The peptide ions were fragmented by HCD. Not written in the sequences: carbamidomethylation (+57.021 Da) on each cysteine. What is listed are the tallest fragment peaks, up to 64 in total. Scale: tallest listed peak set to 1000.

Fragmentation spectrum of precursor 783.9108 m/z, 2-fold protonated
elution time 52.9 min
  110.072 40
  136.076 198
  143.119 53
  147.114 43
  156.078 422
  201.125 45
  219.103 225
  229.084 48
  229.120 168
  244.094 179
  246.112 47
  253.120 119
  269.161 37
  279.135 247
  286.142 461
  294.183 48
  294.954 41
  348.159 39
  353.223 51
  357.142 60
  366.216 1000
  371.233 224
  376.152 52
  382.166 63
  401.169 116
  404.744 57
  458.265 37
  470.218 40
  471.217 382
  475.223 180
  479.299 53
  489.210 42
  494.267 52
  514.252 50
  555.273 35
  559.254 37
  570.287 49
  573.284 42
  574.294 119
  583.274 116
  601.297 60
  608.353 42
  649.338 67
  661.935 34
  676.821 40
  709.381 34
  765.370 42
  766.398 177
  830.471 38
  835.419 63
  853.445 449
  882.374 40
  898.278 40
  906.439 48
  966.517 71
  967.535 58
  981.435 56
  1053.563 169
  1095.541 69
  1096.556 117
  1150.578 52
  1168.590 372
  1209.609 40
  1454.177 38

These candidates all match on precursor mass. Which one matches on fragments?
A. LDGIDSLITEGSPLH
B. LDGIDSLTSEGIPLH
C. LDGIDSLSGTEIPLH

LDGIDSLSGTEIPLH, candidate C. For the b and y ions, the match counts are 10 for A, 11 for B and 13 for C.

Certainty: 99%
Peaks accounted for:
156.078 y(1)
269.161 y(2)
366.216 y(3)
479.299 y(4)
709.381 y(6)
766.398 y(7)
853.445 y(8)
966.517 y(9)
1053.563 y(10)
1168.590 y(11)
229.120 b(2)
286.142 b(3)
514.252 b(5)
835.419 y(8)-H2O
1150.578 y(11)-H2O
583.274 b(6)-H2O
201.125 a(2)
401.169 DGID internal
110.072 immonium H